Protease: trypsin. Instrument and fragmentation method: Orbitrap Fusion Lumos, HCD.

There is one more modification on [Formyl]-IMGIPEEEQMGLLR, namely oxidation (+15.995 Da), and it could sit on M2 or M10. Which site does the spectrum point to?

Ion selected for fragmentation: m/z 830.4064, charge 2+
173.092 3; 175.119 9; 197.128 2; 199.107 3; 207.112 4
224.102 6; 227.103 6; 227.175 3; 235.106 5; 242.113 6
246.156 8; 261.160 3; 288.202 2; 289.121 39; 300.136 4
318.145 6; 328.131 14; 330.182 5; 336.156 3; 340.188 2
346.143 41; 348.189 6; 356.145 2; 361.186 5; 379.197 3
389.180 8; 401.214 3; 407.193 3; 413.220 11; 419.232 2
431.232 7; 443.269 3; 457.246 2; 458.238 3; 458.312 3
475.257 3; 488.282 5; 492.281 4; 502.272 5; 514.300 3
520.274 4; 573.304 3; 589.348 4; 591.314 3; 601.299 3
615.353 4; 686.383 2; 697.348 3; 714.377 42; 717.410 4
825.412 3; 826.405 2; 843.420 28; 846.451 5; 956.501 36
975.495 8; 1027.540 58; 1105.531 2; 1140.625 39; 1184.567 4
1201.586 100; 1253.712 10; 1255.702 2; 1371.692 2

The ions b2 at 289.121, b3 at 346.143 and y10 at 1201.586 fit M2 and not M10. Site = M2; peptide = [Formyl]-IM[Oxidation]GIPEEEQMGLLR.

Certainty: very likely
Explained peaks: 175.12 is y1 | 288.20 is y2 | 289.12 is b2 | 318.15 is a3 | 328.13 is b3-18 | 340.19 is int. IPE | 346.14 is b3 | 356.15 is int. PEE | 458.31 is y4 | 492.28 is b5-64 | 589.35 is y5 | 601.30 is y10(2+) | 717.41 is y6 | 846.45 is y7 | 975.50 is y8 | 1184.57 is y10-17 | 1201.59 is y10 | 1371.69 is y12